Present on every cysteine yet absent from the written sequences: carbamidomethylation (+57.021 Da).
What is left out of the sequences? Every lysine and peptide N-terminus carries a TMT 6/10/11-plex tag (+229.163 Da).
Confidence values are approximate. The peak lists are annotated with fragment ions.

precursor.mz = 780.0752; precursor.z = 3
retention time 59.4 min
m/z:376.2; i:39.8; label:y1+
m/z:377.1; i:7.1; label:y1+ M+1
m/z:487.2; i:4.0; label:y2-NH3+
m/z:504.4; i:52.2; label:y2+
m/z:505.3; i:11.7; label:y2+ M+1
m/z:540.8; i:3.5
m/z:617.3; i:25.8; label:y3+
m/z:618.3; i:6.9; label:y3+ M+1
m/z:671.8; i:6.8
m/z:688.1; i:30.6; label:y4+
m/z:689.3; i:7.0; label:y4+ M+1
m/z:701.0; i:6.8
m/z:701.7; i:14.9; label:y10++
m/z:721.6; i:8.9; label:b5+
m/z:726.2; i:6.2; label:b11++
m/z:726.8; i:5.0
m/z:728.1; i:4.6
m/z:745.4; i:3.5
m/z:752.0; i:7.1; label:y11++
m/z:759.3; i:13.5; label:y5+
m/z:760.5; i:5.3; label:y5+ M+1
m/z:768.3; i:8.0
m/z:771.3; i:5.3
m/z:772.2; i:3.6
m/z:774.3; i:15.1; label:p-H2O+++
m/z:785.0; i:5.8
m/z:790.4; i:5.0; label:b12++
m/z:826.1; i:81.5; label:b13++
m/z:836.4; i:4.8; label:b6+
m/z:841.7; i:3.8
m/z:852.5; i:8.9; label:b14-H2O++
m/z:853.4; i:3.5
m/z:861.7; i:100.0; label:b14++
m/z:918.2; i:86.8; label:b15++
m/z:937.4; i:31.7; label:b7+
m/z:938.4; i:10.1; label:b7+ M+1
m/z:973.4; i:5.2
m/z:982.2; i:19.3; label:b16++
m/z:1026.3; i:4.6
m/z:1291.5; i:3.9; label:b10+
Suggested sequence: SAFSVDTPEQCQAALQK, 99%
Modified residues: only the fixed ones
Intensity explained: 90%
Bond coverage: 10 of 16
Taxon: Mus musculus
Precursor neutral mass: 2337.204 Da

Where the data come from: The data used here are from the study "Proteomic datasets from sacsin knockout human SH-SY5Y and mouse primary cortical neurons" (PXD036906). The sample under study is from Mus musculus. The peptides result from digestion with trypsin. Fragmentation technique: CID. Fragments were measured at unit resolution, so match them within 0.5 m/z.